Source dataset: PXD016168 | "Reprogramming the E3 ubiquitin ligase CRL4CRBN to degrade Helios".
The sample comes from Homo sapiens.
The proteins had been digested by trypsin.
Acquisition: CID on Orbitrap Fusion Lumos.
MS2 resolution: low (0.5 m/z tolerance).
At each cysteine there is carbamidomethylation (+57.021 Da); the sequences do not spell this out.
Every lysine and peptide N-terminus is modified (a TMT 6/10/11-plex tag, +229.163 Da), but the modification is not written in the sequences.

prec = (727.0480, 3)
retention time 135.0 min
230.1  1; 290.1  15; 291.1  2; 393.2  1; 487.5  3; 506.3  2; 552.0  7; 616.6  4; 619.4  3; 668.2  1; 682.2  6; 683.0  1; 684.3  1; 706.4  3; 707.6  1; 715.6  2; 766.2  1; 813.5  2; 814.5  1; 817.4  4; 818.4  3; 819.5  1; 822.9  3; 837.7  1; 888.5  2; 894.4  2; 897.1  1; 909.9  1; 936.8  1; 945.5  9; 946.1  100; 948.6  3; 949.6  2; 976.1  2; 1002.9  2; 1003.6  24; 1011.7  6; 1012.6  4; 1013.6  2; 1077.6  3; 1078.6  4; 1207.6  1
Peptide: YLLSLEEERPALMDDR
P(correct): 99%
Competing matches: none in contention
PTMs: only the fixed ones | Elemental formula: C92[13C]4H156N23[15N]O31S | Precursor mass error: +1.3 ppm | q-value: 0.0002 | From protein: Protein PAT1 homolog 1 (PATL1, Q86TB9) | Location: 543-558 | Measured neutral mass: 2178.122 Da
Identified fragments: y2 = 290.1 | y7 = 817.4 | y8 2+ = 487.5 | y9 2+ = 552.0 | y10 2+ = 616.6 | b2 = 506.3 | b3 = 619.4 | b4 = 706.4 | b6 = 948.6 | b7 = 1077.6 | b9 2+ = 682.2 | b14 2+ = 945.5